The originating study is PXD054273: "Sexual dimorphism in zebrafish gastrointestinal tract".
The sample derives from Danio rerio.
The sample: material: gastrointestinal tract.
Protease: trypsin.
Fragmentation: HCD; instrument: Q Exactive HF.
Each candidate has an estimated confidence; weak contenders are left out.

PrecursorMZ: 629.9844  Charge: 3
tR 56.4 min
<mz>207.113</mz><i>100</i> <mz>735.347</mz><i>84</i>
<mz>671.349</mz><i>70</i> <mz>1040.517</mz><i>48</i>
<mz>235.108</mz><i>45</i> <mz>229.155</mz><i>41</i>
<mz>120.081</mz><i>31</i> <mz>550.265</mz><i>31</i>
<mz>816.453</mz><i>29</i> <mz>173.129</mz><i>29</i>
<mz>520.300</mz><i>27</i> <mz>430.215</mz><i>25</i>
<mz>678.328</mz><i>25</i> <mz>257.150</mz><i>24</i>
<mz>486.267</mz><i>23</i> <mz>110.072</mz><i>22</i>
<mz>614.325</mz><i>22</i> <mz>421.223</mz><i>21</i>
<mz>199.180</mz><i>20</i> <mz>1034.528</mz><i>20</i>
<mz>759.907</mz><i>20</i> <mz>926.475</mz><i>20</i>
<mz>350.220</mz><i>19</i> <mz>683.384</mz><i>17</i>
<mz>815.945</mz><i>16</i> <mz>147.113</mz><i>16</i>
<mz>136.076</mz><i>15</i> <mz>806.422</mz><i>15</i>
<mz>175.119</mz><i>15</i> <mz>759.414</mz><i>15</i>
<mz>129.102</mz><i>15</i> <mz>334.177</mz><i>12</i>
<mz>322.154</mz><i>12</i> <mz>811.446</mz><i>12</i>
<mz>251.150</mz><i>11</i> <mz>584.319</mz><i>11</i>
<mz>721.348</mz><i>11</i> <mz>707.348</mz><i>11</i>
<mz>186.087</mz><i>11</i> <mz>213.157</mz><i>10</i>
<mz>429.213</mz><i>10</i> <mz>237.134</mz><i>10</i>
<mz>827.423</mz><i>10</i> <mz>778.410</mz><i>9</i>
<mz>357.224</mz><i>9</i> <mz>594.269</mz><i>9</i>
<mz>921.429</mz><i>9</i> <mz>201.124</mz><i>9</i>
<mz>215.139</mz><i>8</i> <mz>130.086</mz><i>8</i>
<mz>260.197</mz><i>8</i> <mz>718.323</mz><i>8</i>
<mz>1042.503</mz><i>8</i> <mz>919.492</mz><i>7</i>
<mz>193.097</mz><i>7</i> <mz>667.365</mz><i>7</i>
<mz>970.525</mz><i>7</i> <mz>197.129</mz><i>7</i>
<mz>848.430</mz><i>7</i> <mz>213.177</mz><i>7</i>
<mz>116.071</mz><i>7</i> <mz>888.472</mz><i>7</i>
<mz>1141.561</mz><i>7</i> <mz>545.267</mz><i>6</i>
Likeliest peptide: SFVIHVQDNLGQEVM[+15.9949]R (high, 99%)
Molecular formula: C81H130N24O26S | Theoretical neutral mass: 1886.9309 Da | Error: +0.3 ppm | Explained intensity: 59% | Cleavages seen: 14 of 15 | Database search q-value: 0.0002 | Source protein: Phospholipid scramblase (si:ch211-71m22.1, A5WVT4) | Residues: 113-128 | Observed mass: 1886.931 Da | Order not shown by the fragments: S1-F2
Peak identities: immonium H = 110.07, immonium F = 120.08, y1 = 175.12, int. GQ = 186.09, a2 = 207.11, b2 = 235.11, int. HV = 237.13, int. IH = 251.15, y2 = 322.15, b3 = 334.18, int. VIH = 350.22, y3-64 = 357.22, y3 = 421.22, y4-64 = 486.27, y4 = 550.27, b5 = 584.32, y5-64 = 614.33, y6-64 = 671.35, y5 = 678.33, b6 = 683.38, y6-17 = 718.32, y12(2+) = 721.35, y6 = 735.35, b7 = 811.45, y14(2+) = 827.42, y7 = 848.43, b8 = 926.48, b9 = 1040.52, y10-64 = 1141.56